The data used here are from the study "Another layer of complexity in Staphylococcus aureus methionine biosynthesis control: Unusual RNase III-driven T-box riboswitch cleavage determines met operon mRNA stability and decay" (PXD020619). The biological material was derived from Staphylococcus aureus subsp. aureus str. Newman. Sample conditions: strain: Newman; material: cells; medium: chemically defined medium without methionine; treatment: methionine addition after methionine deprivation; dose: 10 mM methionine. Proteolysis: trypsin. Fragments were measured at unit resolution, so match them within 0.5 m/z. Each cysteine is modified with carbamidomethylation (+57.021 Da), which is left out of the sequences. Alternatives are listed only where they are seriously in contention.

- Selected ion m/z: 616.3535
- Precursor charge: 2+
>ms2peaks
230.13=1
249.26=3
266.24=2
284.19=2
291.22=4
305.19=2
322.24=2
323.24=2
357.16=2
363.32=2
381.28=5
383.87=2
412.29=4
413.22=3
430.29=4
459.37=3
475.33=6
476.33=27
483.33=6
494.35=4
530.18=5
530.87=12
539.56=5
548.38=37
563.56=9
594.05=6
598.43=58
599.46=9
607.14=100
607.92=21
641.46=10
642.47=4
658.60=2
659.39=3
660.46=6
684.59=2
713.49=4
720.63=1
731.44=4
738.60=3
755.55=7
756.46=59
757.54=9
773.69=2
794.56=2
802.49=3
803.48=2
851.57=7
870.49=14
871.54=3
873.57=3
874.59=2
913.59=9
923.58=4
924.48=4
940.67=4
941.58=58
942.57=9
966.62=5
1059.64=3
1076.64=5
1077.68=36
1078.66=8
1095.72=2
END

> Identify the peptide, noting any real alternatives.
VR(+10)DLFDNAK(+8)K(+8)
Conf.: 0.99
Other contenders: none in contention

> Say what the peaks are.
b2-NH3 249.26, b2 266.24, y2 291.22, b3-H2O 363.32, b3 381.28, y4-NH3 459.37, b4-H2O or y4 476.33, b4 494.35, precursor-H2O(2+) 607.14, b5 641.46, b5 13C 642.47, b6 756.46, b6 13C 757.54, y7 851.57, b7 870.49, b7 13C 871.54, a8 913.59, b8-H2O 923.58, b8 941.58, b8 13C 942.57, y8 966.62, b9-H2O 1059.64, b9 1077.68, b9 13C 1078.66

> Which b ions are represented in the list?
b2, b3, b4, b5, b6, b7, b8 and b9.

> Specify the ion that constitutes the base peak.
Identity of m/z 607.14: precursor-H2O(2+) - the whole peptide after loss of water.